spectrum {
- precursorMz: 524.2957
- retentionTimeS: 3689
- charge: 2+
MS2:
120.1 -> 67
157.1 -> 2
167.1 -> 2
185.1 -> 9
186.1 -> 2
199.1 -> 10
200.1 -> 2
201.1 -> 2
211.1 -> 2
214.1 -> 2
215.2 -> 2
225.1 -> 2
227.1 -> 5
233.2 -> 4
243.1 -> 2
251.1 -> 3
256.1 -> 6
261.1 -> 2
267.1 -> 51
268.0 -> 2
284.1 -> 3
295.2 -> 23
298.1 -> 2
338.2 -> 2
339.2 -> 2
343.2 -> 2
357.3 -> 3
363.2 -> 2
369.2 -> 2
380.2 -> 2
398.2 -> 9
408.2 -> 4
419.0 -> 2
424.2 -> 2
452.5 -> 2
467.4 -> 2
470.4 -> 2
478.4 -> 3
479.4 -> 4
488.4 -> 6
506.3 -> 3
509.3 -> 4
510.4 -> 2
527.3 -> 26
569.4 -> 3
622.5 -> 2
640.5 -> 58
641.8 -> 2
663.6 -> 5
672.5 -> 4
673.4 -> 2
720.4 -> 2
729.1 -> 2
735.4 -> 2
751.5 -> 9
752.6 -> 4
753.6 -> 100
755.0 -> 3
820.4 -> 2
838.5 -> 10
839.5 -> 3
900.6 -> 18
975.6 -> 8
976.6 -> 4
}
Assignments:
  185.1 y1 +R(+10)
  284.1 y2 +V
  398.2 y3 +N
  527.3 y4 +E
  640.5 y5 +L
  753.6 y6 +L
  900.6 y7 +F
  295.2 b2 +FF
  408.2 b3 +L
  167.1 y1-H2O
  509.3 y4-H2O
  735.4 y6-H2O
  267.1 a2
  510.4 y4-H2O iso1
Proposed sequence: FFLLENVR(+10) (secure, 99%)
Mods: a heavy SILAC label on R8 | Chemical formula: C44[13C]6H76N8[15N]4O12 | Calculated mass: 1046.5788 Da | Precursor mass error: -1.9 ppm | Matched intensity: 59% | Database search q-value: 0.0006 | From protein: DNA (cytosine-5)-methyltransferase 1 (DNMT1, P26358) | Protein positions: 1262-1269 | Protein's organism: Homo sapiens | Order not fixed by the main ion series: none

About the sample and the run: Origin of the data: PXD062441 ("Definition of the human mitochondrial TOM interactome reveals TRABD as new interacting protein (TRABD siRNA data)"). The sample was taken from Homo sapiens. The digestion used trypsin. Run on Orbitrap Ascend, fragmented with HCD. Low-resolution MS/MS; allow 0.5 m/z on fragment masses.